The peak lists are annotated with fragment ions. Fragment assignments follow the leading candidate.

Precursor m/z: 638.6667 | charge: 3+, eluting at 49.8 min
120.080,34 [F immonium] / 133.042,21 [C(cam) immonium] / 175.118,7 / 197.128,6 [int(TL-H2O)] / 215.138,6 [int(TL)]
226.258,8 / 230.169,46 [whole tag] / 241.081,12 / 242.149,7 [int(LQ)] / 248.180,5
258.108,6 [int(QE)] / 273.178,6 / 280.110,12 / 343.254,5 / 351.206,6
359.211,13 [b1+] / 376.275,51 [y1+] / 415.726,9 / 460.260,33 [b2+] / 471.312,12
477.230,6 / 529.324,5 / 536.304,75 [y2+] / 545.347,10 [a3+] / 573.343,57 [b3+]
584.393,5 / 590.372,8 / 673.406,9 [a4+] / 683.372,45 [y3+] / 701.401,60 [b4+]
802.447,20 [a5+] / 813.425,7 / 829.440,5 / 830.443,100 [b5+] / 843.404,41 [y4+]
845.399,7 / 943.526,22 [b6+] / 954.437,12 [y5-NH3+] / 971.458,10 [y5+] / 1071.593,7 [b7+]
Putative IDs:
1. [TMT6plex]-ETLQELQC[Carbamidomethyl]FC[Carbamidomethyl]K[TMT6plex] | 0.99
Chemical formula: C77[13C]8H138N18[15N]2O25S2 | Monoisotopic mass: 1912.9793 Da | Error: -0.5 ppm | Intensity explained: 85% | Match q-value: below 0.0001 | Organism: Homo sapiens

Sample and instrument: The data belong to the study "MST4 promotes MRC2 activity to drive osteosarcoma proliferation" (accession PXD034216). The specimen is from Homo sapiens. Protease used: trypsin. Acquisition details: instrument Orbitrap Fusion, fragmentation HCD.